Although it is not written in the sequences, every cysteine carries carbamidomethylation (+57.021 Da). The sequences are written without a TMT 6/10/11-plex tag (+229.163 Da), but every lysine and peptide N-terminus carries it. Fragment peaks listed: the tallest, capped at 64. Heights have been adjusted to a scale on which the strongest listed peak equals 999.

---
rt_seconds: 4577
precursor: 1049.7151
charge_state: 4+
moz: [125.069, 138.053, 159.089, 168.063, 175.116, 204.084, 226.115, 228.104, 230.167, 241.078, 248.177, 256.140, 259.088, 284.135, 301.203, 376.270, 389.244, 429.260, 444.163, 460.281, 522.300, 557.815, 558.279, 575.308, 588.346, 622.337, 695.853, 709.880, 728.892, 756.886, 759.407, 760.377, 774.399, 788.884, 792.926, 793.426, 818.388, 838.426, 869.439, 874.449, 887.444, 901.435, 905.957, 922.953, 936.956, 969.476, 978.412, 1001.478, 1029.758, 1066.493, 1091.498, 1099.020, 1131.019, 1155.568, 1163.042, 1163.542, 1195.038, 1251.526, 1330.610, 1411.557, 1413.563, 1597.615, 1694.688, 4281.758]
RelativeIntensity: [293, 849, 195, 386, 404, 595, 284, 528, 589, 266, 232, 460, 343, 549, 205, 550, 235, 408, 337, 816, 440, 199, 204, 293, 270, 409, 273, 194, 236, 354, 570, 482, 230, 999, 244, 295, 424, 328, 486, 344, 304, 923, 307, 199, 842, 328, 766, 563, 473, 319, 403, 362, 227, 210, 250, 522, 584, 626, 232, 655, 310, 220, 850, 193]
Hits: {"AQPCKAEM(+15.99)EGPQAEEEELPWCCICNEDATLR": "confident"}
PTMs: oxidation on M8 | Molecular formula: C168[13C]8H277N45[15N]2O61S5 | Precursor error: -12.3 ppm | Matched intensity: 57% | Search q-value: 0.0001 | Species: Mus musculus | Order taken from the database: P3-K5, P11-Q12, P19-W20, N25-E26, T29-L30
Marked peaks: 788.884: b10(2+), 901.435: b12(2+), 1694.688: y13, 936.956: b13(2+), 460.281: y4, 978.412: y8, 1411.557: y11, 1251.526: y10, 230.167: whole tag, 1195.038: b17(2+), 1001.478: b14(2+), 284.135: internal-PW, 760.377: b9(2+), 256.140: internal-PW-CO, 522.300: b5(2+), 818.388: y7, 622.337: b7(2+), 429.260: b2, 175.116: y1, 1091.498: y9, 259.088: internal-EE, 444.163: internal-PWC, 575.308: y5, 226.115: internal-QP, 695.853: b8(2+), 241.078: internal-EE-H2O, 389.244: y3, 301.203: b1, 558.279: y5-NH3, 557.815: b6(2+), 159.089: imm W

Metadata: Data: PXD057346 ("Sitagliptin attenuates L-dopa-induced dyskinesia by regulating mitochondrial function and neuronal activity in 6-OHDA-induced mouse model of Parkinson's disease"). The sample was obtained from Mus musculus. Recorded for this sample: run type: fraction series; material: striatum; mixed conditions: vehicle + L-dopa and sitagliptin + L-dopa; fraction: fraction 01. Protease used: trypsin. Peptides were fragmented with HCD and the spectra were recorded on Orbitrap Exploris 240.